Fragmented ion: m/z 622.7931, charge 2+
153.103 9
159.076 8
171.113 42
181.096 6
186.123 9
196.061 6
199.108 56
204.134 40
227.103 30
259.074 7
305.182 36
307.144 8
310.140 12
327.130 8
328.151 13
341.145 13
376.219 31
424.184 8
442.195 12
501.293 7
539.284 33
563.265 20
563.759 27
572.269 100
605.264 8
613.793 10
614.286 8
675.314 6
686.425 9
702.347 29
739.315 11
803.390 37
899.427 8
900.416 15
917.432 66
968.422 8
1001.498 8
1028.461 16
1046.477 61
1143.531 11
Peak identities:
204.134 y(2) +GK
305.182 y(3) +T
376.219 y(4) +A
539.284 y(5) +Y
702.347 y(6) +Y
803.390 y(7) +T
917.432 y(8) +N
1046.477 y(9) +E
1143.531 y(10) +P
572.269 y(10)++
199.108 b(2) +TP
328.151 b(3) +E
442.195 b(4) +N
186.123 y(2)-H2O
899.427 y(8)-H2O
900.416 y(8)-NH3
1028.461 y(9)-H2O
563.265 y(10)-H2O++
563.759 y(10)-NH3++
181.096 b(2)-H2O
310.140 b(3)-H2O
424.184 b(4)-H2O
171.113 a(2)
613.793 precursor-H2O++
614.286 precursor-NH3++
159.076 internal TG
227.103 internal PE
341.145 internal PEN
Ranked matches:
  TPENTYYATGK - firm, 99%
PTMs: none | Formula: C55H81N13O20 | Precursor mass error: -0.3 ppm | Matched intensity: 89% | Bond coverage: 9 of 10 | Organism: Aquifex aeolicus | Residues whose order the peaks leave open: G10-K11

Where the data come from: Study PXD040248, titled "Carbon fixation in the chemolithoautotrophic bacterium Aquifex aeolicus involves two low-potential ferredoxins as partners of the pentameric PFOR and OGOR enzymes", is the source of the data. The sample was obtained from Aquifex aeolicus. Sample conditions: strain: VF5; material: cells; medium: SME mineral medium with thiosulfate under H2/CO2; time: late exponential phase; extract: total protein extract (5% SDS), S-Trap digestion. The digestion used trypsin. Note that the data were acquired on Q Exactive with HCD fragmentation.